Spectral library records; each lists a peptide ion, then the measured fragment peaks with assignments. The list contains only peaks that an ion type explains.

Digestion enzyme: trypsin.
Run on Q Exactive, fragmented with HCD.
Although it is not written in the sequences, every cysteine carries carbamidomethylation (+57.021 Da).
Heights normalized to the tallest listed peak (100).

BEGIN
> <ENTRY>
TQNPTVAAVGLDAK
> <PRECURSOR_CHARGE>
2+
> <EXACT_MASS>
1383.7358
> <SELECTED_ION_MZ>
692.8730
(101.071 8) "imm Q"
(129.102 16) "y1-H2O"
(130.086 6) "y1-NH3"
(147.112 12) "y1"
(171.113 11) "internal-VA"
(181.097 7) "internal-PT-H2O"
(199.106 7) "internal-PT"
(202.118 5) "a2"
(212.102 15) "b2-H2O"
(213.086 17) "b2-NH3"
(218.149 16) "y2"
(230.112 100) "b2"
(242.149 4) "internal-VAA"
(243.108 8) "internal-QN"
(280.165 7) "internal-PTV-H2O"
(286.140 4) "internal-GLD"
(298.174 4) "internal-PTV"
(327.127 7) "b3-NH3"
(333.175 8) "y3"
(344.154 14) "b3"
(369.212 5) "internal-PTVA"
(440.248 6) "internal-PTVAA"
(503.280 20) "y5"
(521.296 5) "y11^2+"
(539.316 4) "internal-PTVAAV"
(602.349 13) "y6"
(673.381 14) "y7"
(744.422 29) "y8"
(843.489 14) "y9"
(1041.590 30) "y11"
(1155.630 14) "y12"
END
Match confidence: 0.99

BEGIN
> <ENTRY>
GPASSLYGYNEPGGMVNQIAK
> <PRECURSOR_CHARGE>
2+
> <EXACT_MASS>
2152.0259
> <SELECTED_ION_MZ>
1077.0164
(101.071 10) "imm Q"
(127.086 28) "a2"
(129.103 16) "y1-H2O"
(130.087 15) "y1-NH3"
(136.076 35) "imm Y"
(141.103 9) "internal-PA-CO"
(147.112 32) "y1"
(155.081 43) "b2"
(169.097 20) "internal-PA"
(200.140 10) "y2-H2O"
(208.108 9) "b3-H2O"
(212.102 14) "internal-PGG"
(218.149 34) "y2"
(226.118 30) "b3"
(238.120 23) "internal-PAS-H2O"
(243.109 19) "internal-NQ"
(256.129 29) "internal-PAS"
(285.157 9) "a4"
(295.140 23) "b4-H2O"
(313.150 25) "b4"
(331.234 18) "y3"
(343.143 9) "internal-PGGM"
(356.193 12) "internal-NQI"
(382.171 17) "b5-H2O"
(442.211 10) "internal-PGGMV"
(459.291 11) "y4"
(485.270 12) "a6"
(495.253 10) "b6-H2O"
(513.260 8) "b6"
(658.317 10) "b7-H2O"
(672.398 14) "y6"
(917.495 8) "y9"
(1014.539 100) "y10"
(1143.569 13) "y11"
(1257.623 15) "y12"
(1640.768 10) "y15"
END
Match confidence: 0.99